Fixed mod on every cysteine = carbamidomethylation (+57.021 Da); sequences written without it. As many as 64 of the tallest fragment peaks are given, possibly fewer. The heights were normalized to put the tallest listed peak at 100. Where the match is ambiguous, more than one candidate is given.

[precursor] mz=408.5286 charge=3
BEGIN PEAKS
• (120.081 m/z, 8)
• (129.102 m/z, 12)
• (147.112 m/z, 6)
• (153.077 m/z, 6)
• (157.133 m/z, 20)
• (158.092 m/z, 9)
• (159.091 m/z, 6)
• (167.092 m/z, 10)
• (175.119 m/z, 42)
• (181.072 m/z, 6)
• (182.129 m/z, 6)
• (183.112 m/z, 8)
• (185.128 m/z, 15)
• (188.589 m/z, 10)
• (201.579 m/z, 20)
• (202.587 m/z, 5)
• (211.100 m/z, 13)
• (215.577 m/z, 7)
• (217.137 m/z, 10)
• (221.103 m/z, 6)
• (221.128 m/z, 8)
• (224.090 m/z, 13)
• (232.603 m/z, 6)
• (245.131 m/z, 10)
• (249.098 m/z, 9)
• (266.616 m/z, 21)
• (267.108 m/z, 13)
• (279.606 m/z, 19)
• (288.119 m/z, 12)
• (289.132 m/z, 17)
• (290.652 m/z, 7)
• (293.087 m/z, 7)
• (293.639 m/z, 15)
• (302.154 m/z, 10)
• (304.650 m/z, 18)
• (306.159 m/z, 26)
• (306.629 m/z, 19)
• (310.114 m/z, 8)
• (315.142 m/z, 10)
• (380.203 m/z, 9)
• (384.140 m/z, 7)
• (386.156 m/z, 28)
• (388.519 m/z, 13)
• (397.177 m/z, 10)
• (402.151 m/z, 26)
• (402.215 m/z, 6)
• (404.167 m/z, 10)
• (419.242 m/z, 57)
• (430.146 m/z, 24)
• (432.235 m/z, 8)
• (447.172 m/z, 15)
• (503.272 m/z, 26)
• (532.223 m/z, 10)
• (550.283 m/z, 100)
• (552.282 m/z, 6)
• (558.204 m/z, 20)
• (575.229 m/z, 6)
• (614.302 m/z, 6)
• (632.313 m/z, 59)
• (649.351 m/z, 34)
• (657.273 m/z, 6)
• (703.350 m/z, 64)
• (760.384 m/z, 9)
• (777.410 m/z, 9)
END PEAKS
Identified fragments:
175.119 y1+ +R
306.159 y2+ +M
419.242 y3+ +L
550.283 y4+ +M
649.351 y5+ +V
777.410 y6+ +Q
181.072 b1+ +[Carbamyl]-H
310.114 b2+ +E
447.172 b3+ +H
224.090 b3++
575.229 b4+ +Q
288.119 b4++
158.092 y1-NH3+
289.132 y2-NH3+
402.215 y3-NH3+
760.384 y6-NH3+
558.204 b4-NH3+
279.606 b4-NH3++
657.273 b5-NH3+
153.077 a1+
217.137 int(ML-CO)
245.131 int(ML)
249.098 int(EH-H2O)
267.108 int(EH)
Shortlist:
1) [Carbamyl]-HEHQVMLMR - near certain
Modifications: carbamylation on the N-terminus
Molecular formula: C50H82N18O14S2
Theoretical neutral mass: 1222.5699 Da
Precursor mass error: -4.9 ppm
Bonds covered: 8 of 8
Source protein: Non-POU domain-containing octamer-binding protein (NONO, Q15233)
Location: 305-313
Species: Homo sapiens
Precursor neutral mass: 1222.564 Da

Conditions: Species sampled: Homo sapiens. Conditions of this sample: run type: fraction series; strain: HEK293; material: cells; dose: 250 µg peptide; fraction: 05. The enzyme used for digestion was trypsin. Acquired with HCD fragmentation.